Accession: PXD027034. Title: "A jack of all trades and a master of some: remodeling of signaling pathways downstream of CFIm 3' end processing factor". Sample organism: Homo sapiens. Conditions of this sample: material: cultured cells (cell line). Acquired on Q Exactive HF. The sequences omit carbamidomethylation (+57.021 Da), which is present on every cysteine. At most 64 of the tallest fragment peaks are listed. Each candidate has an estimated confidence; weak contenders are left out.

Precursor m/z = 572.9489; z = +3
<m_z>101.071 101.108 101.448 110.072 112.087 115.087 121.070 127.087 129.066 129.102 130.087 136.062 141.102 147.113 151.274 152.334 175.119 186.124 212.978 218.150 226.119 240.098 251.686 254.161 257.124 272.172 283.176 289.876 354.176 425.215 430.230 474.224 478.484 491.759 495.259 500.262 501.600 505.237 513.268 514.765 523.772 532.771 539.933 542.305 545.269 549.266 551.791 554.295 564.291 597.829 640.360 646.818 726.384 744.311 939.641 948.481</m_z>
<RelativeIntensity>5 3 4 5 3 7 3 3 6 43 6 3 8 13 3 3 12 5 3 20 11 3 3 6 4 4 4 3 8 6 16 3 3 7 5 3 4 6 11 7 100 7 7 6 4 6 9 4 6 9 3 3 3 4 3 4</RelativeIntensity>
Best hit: unassigned